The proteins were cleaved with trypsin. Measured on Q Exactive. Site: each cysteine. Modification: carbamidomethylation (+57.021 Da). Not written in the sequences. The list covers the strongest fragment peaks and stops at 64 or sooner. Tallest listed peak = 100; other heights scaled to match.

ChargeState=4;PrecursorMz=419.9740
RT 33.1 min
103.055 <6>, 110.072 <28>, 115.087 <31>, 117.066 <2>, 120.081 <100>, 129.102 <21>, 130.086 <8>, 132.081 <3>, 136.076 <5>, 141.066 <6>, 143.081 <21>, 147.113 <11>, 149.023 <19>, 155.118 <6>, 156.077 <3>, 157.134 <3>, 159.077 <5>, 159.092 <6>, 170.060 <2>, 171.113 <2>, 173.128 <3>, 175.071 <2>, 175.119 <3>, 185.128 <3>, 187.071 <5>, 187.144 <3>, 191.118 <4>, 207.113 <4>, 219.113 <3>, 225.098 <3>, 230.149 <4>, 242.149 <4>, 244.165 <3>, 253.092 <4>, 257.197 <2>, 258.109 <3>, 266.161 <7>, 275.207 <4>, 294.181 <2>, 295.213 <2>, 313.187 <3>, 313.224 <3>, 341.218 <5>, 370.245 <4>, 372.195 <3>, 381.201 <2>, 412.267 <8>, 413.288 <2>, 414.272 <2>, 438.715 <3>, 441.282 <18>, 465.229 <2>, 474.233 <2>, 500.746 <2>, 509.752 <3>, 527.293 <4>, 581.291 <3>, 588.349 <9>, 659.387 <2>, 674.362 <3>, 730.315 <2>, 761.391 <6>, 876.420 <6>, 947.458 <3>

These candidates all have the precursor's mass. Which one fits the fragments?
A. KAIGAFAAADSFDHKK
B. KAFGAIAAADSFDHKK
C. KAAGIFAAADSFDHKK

Option: A; peptide: KAIGAFAAADSFDHKK.

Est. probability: 99%
What each peak is:
m/z 110.072: imm. H
m/z 115.087: internal AA-CO
m/z 120.081: imm. F
m/z 129.102: y1-H2O
m/z 130.086: y1-NH3
m/z 143.081: internal AA
m/z 147.113: y1
m/z 157.134: internal AI-CO
m/z 159.077: internal AD-CO
m/z 171.113: internal IG
m/z 185.128: internal AI
m/z 187.071: internal AD
m/z 191.118: internal AF-CO
m/z 219.113: internal AF
m/z 225.098: internal DH-CO
m/z 242.149: internal AIG
m/z 253.092: internal DH
m/z 257.197: y2-H2O
m/z 258.109: internal AAD
m/z 266.161: internal HK
m/z 275.207: y2
m/z 295.213: b3-H2O
m/z 313.187: internal AIGA
m/z 313.224: b3
m/z 370.245: b4
m/z 372.195: y6-H2O^2
m/z 381.201: y6^2
m/z 412.267: y3
m/z 413.288: a5
m/z 438.715: y7^2
m/z 441.282: b5
m/z 465.229: y8-H2O^2
m/z 474.233: y8^2
m/z 500.746: y9-H2O^2
m/z 509.752: y9^2
m/z 527.293: y4
m/z 588.349: b6
m/z 659.387: b7
m/z 674.362: y5
m/z 761.391: y6
m/z 876.420: y7
m/z 947.458: y8